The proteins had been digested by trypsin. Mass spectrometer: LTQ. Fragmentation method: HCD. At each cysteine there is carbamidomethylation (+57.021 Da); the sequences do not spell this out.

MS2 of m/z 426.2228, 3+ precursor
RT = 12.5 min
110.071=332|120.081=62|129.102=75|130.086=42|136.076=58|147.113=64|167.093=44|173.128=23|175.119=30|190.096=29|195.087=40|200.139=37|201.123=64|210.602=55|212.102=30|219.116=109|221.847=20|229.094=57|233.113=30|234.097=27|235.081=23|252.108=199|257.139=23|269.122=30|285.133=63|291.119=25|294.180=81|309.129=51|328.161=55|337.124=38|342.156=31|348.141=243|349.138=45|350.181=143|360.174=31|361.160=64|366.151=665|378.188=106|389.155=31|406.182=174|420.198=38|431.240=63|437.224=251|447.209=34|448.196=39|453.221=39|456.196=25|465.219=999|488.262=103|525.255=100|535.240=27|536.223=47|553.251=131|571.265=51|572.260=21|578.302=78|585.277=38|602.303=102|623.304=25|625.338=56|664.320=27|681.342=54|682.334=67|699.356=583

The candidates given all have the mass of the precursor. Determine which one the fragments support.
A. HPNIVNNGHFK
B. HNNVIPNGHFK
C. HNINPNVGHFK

The answer is B. Matches (b and y ions) = 5 for A, 12 for B and 5 for C.

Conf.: near certain
Matched peaks:
mz,ion
147.113,y1
294.180,y2
431.240,y3
488.262,y4
602.303,y5
699.356,y6
350.181,y6²⁺
252.108,b2
366.151,b3
465.219,b4
233.113,b4²⁺
578.302,b5
129.102,y1-H2O
130.086,y1-NH3
585.277,y5-NH3
682.334,y6-NH3
234.097,b2-H2O
235.081,b2-NH3
348.141,b3-H2O
447.209,b4-H2O
448.196,b4-NH3
437.224,a4
167.093,GH-CO internal
195.087,GH internal
212.102,PN internal
229.094,NN internal
257.139,HF-CO internal
269.122,PNG internal
285.133,HF internal
309.129,NGH internal
328.161,NNV internal
342.156,GHF internal
406.182,PNGH internal
456.196,NGHF internal
553.251,PNGHF internal
110.071,Imm-H
120.081,Imm-F